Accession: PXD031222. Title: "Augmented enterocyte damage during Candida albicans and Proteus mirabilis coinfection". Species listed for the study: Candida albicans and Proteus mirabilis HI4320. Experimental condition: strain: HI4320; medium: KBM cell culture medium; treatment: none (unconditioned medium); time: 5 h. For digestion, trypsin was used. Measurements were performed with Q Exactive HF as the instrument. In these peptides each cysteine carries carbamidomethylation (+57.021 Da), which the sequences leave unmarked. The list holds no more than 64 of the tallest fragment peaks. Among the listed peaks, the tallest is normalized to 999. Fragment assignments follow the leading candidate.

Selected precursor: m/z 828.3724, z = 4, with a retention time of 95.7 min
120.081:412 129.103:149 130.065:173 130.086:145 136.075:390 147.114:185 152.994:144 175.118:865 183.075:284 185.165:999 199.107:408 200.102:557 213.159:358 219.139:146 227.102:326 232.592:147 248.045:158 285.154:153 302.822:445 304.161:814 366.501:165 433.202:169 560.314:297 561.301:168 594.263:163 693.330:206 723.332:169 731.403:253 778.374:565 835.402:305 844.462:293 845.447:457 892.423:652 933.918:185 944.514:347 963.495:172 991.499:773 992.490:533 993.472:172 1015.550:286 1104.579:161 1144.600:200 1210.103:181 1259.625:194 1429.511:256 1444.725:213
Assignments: y1+ +R (175.118), y2+ +E (304.161), y3+ +E (433.202), y6+ +LTM (778.374), b2+ +AQ (200.102), b8+ (835.402), b9+ +G (892.423), b10+ +V (991.499), b11+ +I (1104.579), b2-NH3+ (183.075), a10+ (963.495), internal QVG (285.154), imm Y (136.075)
Likeliest peptide: AQVGDHNIGVIPEDCYYRDQSDLTMEER
Conf.: very likely
Runners-up: none close
PTMs: only the fixed ones
Elemental formula: C138H212N40O51S2
Error: -1.9 ppm
Source protein: Uridine kinase (udk, B4ESY8)
Position in protein: 34-61
Species: Proteus mirabilis
Observed mass: 3309.460 Da
Order not fixed by the main ion series: A1-Q2, V3-I8, P12-D22, L23-M25